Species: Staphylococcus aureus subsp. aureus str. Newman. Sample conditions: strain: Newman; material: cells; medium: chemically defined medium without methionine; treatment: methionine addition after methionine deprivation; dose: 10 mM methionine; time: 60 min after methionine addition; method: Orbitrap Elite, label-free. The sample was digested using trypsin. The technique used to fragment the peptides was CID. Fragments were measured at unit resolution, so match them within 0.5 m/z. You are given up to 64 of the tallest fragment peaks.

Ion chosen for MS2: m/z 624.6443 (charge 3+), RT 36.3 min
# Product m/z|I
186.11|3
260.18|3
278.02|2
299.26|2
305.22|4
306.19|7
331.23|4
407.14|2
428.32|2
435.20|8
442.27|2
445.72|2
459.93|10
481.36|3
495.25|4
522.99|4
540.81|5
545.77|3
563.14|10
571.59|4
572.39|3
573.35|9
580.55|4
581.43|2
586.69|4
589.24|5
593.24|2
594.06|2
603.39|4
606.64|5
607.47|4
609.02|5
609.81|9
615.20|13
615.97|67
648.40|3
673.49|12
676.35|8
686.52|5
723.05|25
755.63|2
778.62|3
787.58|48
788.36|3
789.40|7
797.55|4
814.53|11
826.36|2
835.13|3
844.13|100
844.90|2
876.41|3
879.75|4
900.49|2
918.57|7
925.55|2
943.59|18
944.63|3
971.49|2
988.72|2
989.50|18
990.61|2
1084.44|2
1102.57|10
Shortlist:
* [Carbamidomethyl]-GALEVEATHINEEM[Oxidation]KK (likely, 70%)
* [Carbamidomethyl]-GALEVEATH[Oxidation]INEEMKK (unlikely, 10%)
Same sequence; the site is what is uncertain.
Assigned peaks for the first candidate: b2 at 186.11, b3 at 299.26, b4 at 428.32, y8 2+ at 522.99, y14 3+ at 563.14, y9 2+ at 573.35, y10 2+ at 609.02, y11 2+ at 673.49, y12 2+ at 723.05, y13 2+ at 787.58, y14 2+ at 844.13